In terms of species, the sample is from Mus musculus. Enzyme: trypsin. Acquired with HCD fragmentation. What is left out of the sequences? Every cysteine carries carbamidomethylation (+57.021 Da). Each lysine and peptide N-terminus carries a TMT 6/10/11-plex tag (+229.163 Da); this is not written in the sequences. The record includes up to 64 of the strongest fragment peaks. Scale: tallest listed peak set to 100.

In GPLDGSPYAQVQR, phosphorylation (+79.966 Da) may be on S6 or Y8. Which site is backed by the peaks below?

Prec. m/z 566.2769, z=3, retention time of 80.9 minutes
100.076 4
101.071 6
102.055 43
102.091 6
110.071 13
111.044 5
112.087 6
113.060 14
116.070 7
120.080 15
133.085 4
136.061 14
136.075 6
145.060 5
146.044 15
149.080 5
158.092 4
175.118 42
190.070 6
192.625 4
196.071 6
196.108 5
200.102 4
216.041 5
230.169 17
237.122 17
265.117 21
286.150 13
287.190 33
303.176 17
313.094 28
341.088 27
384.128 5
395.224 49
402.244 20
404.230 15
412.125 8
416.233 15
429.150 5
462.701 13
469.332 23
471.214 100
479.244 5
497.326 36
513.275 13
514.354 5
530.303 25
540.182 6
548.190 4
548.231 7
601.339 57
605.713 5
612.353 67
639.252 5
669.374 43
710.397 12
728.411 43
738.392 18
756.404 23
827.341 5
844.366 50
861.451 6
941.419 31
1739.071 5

Site: Y8. Peptide: GPLDGSPY[+79.9663]AQVQR. y7 2+ at 471.214, y6 at 844.366 and y7 at 941.419 can be explained by Y8 but not by S6.

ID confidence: 99%
Fragment annotation: 471.21 -> y7 2+; 612.35 -> b4; 601.34 -> y5; 844.37 -> y6; 669.37 -> b5; 728.41 -> a6; 175.12 -> y1; 497.33 -> b3; 287.19 -> b1; 941.42 -> y7; 313.09 -> int(PY[+79.9663]-CO); 341.09 -> int(PY[+79.9663]); 530.30 -> y4; 756.40 -> b6; 469.33 -> a3; 402.24 -> y3; 738.39 -> b6-H2O; 230.17 -> cleaved tag; 303.18 -> y2; 286.15 -> y2-NH3; 513.28 -> y4-NH3; 462.70 -> y7-NH3 2+; 412.13 -> int(PY[+79.9663]A); 101.07 -> imm(Q); 540.18 -> int(PY[+79.9663]AQ); 136.08 -> imm(Y); 112.09 -> imm(R-NH3); 216.04 -> imm(Y(ph)); 145.06 -> int(GS); 827.34 -> y6-NH3; 639.25 -> int(PY[+79.9663]AQV); 200.10 -> int(AQ); 158.09 -> y1-NH3